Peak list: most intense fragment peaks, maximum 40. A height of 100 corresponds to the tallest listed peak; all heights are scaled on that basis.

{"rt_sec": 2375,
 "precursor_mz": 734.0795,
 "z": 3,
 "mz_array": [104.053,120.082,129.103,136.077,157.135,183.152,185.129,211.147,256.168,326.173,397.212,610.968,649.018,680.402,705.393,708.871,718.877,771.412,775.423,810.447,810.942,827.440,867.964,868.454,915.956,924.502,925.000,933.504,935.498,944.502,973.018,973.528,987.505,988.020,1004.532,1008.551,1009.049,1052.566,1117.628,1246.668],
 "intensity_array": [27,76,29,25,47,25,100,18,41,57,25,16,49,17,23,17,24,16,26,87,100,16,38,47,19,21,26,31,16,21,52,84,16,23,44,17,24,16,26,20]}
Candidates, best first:
1) IAAPLDPYLEIAEVTDRVSK | 0.90
Chemical formula: C99H162N24O32 | Theoretical neutral mass: 2199.1787 Da | Explained intensity: 73% | Bonds covered: 10 of 19 | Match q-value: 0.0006 | Observed mass: 2199.217 Da | Residues the ladder does not order: I1-A2, P7-L9, E13-V14, T15-K20
Fragment annotation: 129.10 = y1-H2O, 136.08 = Imm-Y, 157.14 = a2, 183.15 = int PL-CO, 185.13 = b2, 211.15 = int PL, 256.17 = b3, 326.17 = int PLD, 397.21 = int APLD, 649.02 = y17+++, 705.39 = y6, 810.45 = y14++, 810.94 = y14++ M+1, 867.96 = y15++, 924.50 = y16++, 925.00 = y16++ M+1, 933.50 = y8, 973.02 = y17++, 973.53 = y17++ M+1, 987.51 = y9-NH3, 1004.53 = y9, 1008.55 = y18++, 1009.05 = y18++ M+1, 1117.63 = y10, 1246.67 = y11

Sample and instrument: Sample conditions: material: cells; genotype: wild type; treatment: electron donor: ethanol; dose: 20 mM; medium: sulfate basal medium with cobalt and vitamin B12; time: mid-exponential phase. Enzyme: trypsin. Tandem mass spectra were obtained on Orbitrap Exploris 480 by means of HCD fragmentation.